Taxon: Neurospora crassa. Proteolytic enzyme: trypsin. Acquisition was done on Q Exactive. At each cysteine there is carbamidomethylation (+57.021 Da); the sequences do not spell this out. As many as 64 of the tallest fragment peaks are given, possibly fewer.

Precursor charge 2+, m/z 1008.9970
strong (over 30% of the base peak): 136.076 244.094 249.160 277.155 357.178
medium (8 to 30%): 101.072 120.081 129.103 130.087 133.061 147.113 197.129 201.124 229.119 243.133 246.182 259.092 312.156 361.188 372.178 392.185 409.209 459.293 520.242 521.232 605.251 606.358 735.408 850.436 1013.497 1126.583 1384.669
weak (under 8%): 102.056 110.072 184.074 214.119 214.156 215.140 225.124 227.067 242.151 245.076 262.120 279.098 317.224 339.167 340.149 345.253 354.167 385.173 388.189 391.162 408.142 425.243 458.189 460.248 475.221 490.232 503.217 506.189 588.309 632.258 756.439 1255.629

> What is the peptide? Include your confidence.
YLDQIEELYDEFNVVK (99%)

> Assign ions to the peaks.
imm Q at 101.072; imm E at 102.056; imm F at 120.081; y_1-H2O at 129.103; y_1-NH3 at 130.087; imm Y at 136.076; y_1 at 147.113; LD-CO internal at 201.124; NV internal at 214.119; QI-CO internal at 214.156; IE-CO internal at 215.140; IE-H2O internal at 225.124; DE-H2O internal at 227.067; LD internal at 229.119; QI internal at 242.151; IE internal at 243.133; DQ internal at 244.094; DE internal at 245.076; y_2 at 246.182; a_2 at 249.160; EE internal at 259.092; FN internal at 262.120; b_2 at 277.155; YD internal at 279.098; y_3 at 345.253; IEE-H2O internal at 354.167; LDQ internal at 357.178; FNV internal at 361.188; IEE internal at 372.178; EFN internal at 391.162; b_3 at 392.185; YDE internal at 408.142; y_4 at 459.293; EFNV internal at 490.232; b_4-NH3 at 503.217; DEFN internal at 506.189; b_4 at 520.242; y_5 at 606.358; y_6 at 735.408; y_7 at 850.436; y_8 at 1013.497; y_9 at 1126.583; y_10 at 1255.629; y_11 at 1384.669

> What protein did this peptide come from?
ATPase get3 (get3, Q870U4), residues 295 to 310.

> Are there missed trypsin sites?
None were missed.

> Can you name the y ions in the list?
y1, y2, y3, y4, y5, y6, y7, y8, y9, y10 and y11.